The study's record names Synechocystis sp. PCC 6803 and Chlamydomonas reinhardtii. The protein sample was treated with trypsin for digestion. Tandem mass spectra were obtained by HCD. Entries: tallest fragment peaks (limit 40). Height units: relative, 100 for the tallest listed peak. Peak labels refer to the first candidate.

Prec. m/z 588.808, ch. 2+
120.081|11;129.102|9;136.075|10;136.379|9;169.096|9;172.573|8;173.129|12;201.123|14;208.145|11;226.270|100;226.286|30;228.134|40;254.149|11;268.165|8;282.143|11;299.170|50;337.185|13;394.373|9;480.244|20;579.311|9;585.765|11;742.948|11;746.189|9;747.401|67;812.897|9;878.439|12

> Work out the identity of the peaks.
480.244 [y4], 579.311 [y5 +V], 747.401 [y7 +PA], 878.439 [y8 +M], 228.134 [b2 +LN], 299.170 [b3 +A], 129.102 [y1-H2O], 282.143 [b3-NH3], 169.096 [PA internal], 268.165 [PAV internal], 120.081 [immonium F]

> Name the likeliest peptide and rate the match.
{"LNAMPAVFEGK": "99%"}

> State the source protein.
amidophosphoribosyltransferase (CHLRE_05g234638v5, A0A2K3DSL4, Chlamydomonas reinhardtii), residues 440 to 450.

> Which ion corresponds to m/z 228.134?
For m/z 228.134, the assignment is b2: the first 2 residues (LN), charge 1+.

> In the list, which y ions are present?
y4, y5, y7 and y8.